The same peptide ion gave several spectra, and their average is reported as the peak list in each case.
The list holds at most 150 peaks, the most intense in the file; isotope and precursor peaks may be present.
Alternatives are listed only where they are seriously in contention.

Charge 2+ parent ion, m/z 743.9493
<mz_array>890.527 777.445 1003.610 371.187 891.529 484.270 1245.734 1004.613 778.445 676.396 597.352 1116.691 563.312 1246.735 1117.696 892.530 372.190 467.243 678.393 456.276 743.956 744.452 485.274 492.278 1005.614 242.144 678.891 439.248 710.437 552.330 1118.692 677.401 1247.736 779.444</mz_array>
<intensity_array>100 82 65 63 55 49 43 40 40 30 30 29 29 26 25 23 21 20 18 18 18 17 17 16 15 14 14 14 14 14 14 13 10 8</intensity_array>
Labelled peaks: 242.144 b2; 371.187 b3; 372.190 b3 isotope; 456.276 a4; 467.243 b4-17; 484.270 b4; 485.274 b4 isotope; 492.278 y4; 563.312 y5; 597.352 b5; 676.396 y6; 677.401 y6 isotope; 678.393 y12-18^2; 678.891 y12-18^2 isotope; 710.437 b6; 777.445 y7; 778.445 y7 isotope; 779.444 y7 2nd isotope; 890.527 y8; 891.529 y8 isotope; 892.530 y8 2nd isotope; 1003.610 y9; 1004.613 y9 isotope; 1005.614 y9 2nd isotope; 1116.691 y10; 1117.696 y10 isotope; 1118.692 y10 2nd isotope; 1245.734 y11; 1246.735 y11 isotope; 1247.736 y11 2nd isotope
Peptide: LQELLLTLATLMK - near certain, 99%
Modifications: none
Share of listed intensity explained: 94%
Cleavages seen: 8 of 12

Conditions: Organism of origin: Zea mays. Fragmentation by CID.